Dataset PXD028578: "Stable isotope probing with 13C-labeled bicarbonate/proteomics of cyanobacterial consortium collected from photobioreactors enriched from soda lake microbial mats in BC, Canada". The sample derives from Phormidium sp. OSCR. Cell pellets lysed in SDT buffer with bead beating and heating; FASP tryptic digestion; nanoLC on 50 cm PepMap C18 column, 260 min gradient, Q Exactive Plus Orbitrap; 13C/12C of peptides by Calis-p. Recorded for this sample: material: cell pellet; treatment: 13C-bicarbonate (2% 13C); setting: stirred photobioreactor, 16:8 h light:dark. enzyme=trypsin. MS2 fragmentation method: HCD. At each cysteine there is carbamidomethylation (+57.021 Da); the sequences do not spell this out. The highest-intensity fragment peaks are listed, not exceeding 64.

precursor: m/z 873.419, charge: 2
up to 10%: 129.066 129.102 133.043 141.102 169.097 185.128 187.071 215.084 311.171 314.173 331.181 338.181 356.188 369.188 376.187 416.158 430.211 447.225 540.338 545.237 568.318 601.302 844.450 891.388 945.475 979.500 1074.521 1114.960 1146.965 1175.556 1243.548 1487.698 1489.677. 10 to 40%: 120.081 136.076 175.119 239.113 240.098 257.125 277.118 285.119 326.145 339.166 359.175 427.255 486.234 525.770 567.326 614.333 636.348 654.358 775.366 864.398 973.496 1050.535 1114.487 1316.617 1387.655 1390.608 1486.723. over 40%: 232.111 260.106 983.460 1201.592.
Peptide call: CVVADPMGSGLYSYVK (90%)
PTMs: only the fixed ones | Chemical formula: C77H120N18O24S2 | Theoretical neutral mass: 1744.8164 Da | Matched intensity: 43% | Cleavages seen: 5 of 15 | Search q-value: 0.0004 | Neutral mass: 1744.823 Da | Order not fixed by the main ion series: C1-V2, P6-M7, G8-K16
Explained peaks: 232.111 a2, 260.106 b2, 1201.592 y11, 359.175 b3, 1387.655 y13, 1316.617 y12, 136.076 immonium Y, 1486.723 y14, 973.496 y9, 133.043 a1, 545.237 b5, 331.181 a3, 430.211 b4, 601.302 y11^2+, 129.102 y1-H2O, 187.071 internal AD